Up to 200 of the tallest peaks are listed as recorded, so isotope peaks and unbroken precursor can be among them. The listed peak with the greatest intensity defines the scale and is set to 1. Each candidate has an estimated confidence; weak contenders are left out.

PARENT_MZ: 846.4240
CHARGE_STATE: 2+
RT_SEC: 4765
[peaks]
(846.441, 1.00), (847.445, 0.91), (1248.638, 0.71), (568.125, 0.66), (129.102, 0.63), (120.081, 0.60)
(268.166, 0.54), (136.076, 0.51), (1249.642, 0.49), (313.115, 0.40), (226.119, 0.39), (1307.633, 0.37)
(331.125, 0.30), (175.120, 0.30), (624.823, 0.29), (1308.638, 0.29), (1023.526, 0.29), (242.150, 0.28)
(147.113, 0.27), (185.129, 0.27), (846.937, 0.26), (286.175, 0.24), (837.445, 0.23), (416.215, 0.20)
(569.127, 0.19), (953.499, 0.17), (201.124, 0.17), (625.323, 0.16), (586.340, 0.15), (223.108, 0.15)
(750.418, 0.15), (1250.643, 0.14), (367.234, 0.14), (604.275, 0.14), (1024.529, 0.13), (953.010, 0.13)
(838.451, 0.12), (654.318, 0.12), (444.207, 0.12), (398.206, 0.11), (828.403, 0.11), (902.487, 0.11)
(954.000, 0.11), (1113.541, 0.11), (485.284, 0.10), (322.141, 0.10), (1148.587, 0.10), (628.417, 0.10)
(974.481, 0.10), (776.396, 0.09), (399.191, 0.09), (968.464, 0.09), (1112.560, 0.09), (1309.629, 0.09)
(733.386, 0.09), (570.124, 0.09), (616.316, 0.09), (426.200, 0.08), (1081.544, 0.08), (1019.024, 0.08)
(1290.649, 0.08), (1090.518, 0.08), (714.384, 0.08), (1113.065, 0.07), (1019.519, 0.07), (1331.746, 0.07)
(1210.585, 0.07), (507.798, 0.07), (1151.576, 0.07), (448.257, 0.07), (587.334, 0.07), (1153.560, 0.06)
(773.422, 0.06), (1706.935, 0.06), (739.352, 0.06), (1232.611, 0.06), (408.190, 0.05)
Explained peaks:
- y1 +K, 147.113
- y6, 750.418
- y7 +S, 837.445
- y8 +W, 1023.526
- y9 +Q, 1151.576
- y10 +P, 1248.638
- y10++, 624.823
- b4, 331.125
- b5 +L, 444.207
- y1-H2O, 129.102
- y6-NH3, 733.386
- b4-H2O, 313.115
- b5-H2O, 426.200
- a5, 416.215
- GLP internal, 268.166
- F immonium, 120.081
- y10++ isotope, 625.323
- y7 isotope, 838.451
- y8 isotope, 1024.529
- y10 isotope, 1249.642
- y10 2nd isotope, 1250.643
Match: DASGLPQWSSQFLQK
Estimated confidence: very high
PTMs: none | Calculated mass: 1690.8315 Da | Explained intensity: 38% | Cleavages seen: 7 of 14 | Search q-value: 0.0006 | Source protein: Abasic site processing protein HMCES (Hmces, Q8R1M0) | Location: 306-320 | Protein's organism: Mus musculus | Order not shown by the fragments: D1-G4, S10-Q14

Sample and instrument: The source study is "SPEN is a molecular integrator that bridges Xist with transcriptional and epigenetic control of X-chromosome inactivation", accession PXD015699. The sample originates from Mus musculus. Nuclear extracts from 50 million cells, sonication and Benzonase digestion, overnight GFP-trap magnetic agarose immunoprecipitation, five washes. Digestion protease: trypsin. Measured on Q Exactive HF-X (HCD).